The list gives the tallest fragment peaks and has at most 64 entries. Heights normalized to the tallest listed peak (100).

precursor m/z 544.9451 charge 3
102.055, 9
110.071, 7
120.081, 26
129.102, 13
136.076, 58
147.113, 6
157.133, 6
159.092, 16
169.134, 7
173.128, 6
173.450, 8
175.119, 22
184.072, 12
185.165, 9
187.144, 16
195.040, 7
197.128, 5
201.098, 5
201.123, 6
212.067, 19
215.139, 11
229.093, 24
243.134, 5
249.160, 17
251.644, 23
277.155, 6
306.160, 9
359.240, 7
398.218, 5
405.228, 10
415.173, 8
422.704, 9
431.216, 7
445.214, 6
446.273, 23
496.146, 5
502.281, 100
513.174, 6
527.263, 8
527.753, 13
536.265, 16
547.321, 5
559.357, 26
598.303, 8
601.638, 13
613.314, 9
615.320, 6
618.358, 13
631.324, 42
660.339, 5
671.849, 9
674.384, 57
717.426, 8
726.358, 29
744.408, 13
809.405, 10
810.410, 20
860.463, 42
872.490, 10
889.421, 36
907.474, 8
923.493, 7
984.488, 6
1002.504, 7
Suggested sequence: FLHEAQYLEPVMR, probability 0.99
Modified residues: none | Monoisotopic mass: 1631.8130 Da | Precursor mass error: +0.3 ppm | Bonds covered: 10 of 12 | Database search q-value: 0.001 | Observed mass: 1631.813 Da
Assigned peaks:
| m/z | ion |
|---|---|
| 102.055 | imm. E |
| 110.071 | imm. H |
| 120.081 | imm. F |
| 136.076 | imm. Y |
| 169.134 | int(PV-CO) |
| 175.119 | y1+ |
| 197.128 | int(PV) |
| 243.134 | y4-NH3++ |
| 249.160 | int(YL-CO) |
| 251.644 | y4++ |
| 277.155 | int(YL) |
| 306.160 | y2+ |
| 398.218 | b3+ |
| 405.228 | y3+ |
| 445.214 | b7++ |
| 502.281 | y4+ |
| 527.263 | b4+ |
| 598.303 | b5+ |
| 613.314 | y5-H2O+ |
| 631.324 | y5+ |
| 726.358 | b6+ |
| 744.408 | y6+ |
| 889.421 | b7+ |
| 907.474 | y7+ |
| 984.488 | b8-H2O+ |
| 1002.504 | b8+ |

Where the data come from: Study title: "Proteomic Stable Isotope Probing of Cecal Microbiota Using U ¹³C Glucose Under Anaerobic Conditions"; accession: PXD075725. Proteolysis: trypsin. These are HCD spectra acquired on Orbitrap Fusion Lumos.